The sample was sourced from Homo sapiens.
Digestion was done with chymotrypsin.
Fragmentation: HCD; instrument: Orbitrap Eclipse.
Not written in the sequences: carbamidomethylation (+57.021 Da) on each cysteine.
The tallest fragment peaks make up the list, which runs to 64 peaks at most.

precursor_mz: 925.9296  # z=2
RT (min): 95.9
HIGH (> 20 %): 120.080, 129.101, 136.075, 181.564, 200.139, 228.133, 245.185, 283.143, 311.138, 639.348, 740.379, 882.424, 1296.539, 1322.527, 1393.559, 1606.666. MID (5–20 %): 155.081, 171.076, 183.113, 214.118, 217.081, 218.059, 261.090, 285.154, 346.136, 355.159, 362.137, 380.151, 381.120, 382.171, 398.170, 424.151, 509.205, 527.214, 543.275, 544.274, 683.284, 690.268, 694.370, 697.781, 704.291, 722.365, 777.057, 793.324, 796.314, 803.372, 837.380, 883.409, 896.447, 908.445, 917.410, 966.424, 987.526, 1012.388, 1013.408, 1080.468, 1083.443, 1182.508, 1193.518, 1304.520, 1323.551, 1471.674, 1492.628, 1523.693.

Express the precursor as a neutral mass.
Multiplying (m/z − 1.00728) by 2 gives a neutral mass of 1849.845 Da.

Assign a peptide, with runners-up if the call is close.
YFSEYMEKEDAVNIL
Estimated confidence: very high
Could also be: none close

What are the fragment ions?
245.185: y2, 311.138: b2, 398.170: b3, 527.214: b4, 690.268: b5, 1322.527: b10, 1393.559: b11, 1492.628: b12, 1606.666: b13, 1523.693: y13-NH3, 509.205: b4-H2O, 1304.520: b10-H2O, 283.143: a2, 917.410: precursor-NH3^2, 285.154: int AVN, 424.151: int EYM, 120.080: imm(F), 136.075: imm(Y)

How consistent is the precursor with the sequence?
Calculated m/z: 925.9295; error: +0.1 ppm.

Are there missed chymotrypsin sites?
Yes: after Y1, F2 and Y5 (3 in all).